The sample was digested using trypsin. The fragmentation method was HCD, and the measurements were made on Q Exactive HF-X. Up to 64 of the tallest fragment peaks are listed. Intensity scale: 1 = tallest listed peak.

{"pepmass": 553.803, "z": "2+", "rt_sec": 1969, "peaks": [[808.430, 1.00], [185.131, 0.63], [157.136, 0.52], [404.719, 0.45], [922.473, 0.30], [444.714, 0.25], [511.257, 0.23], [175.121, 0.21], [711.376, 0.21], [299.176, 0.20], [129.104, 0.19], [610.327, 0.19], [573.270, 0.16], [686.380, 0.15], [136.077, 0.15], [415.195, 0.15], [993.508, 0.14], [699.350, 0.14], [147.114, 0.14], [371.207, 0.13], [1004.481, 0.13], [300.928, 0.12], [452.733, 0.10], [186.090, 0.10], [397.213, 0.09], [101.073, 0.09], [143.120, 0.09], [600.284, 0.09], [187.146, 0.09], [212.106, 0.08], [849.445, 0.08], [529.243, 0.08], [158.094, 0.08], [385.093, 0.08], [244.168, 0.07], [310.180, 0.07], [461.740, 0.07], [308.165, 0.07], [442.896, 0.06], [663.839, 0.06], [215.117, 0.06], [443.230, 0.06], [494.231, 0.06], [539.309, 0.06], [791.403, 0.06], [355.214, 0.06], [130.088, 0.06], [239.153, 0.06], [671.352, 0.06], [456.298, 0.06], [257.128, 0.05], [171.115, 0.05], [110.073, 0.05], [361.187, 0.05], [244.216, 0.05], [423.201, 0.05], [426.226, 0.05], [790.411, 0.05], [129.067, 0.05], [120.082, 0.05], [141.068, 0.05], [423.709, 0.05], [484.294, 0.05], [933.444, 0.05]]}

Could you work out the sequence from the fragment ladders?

The uncharged mass of the precursor at m/z 553.803 (2+) is 1105.591 Da.

Here is the y series, read from the C-terminus and starting from water plus a proton (19.018):
y1 147.114: +128.096 = K
y2 310.180: +163.066 = Y
y3 397.213: +87.033 = S
y4 511.257: +114.044 = N
y5 610.327: +99.070 = V
y6 711.376: +101.049 = T
y7 808.430: +97.054 = P
y8 922.473: +114.043 = N
y9 993.508: +71.035 = A
The whole peptide (MH+) lies 113.09 above the last y ion, matching L/I

Take a proton (1.007) as the start and read the b series from the N-terminus:
b2 185.131: +184.124 = possibly A + L/I (order not shown)
b3 299.176: +114.045 = N

With a calculated mass of 1105.577 Da, LANPTVNSYK is the matched peptide. Caveat: nothing in these steps tells L from I.

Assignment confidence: 99%
Peaks accounted for:
| m/z | ion |
|---|---|
| 129.104 | y1-H2O |
| 130.088 | y1-NH3 |
| 136.077 | immonium Y |
| 147.114 | y1 |
| 157.136 | a2 |
| 158.094 | internal AN-CO |
| 185.131 | b2 |
| 186.090 | internal AN |
| 212.106 | internal NP |
| 299.176 | b3 |
| 310.180 | y2 |
| 397.213 | y3 |
| 404.719 | y7^2 |
| 452.733 | y8-H2O^2 |
| 461.740 | y8^2 |
| 494.231 | y4-NH3 |
| 511.257 | y4 |
| 610.327 | y5 |
| 711.376 | y6 |
| 791.403 | y7-NH3 |
| 808.430 | y7 |
| 922.473 | y8 |
| 993.508 | y9 |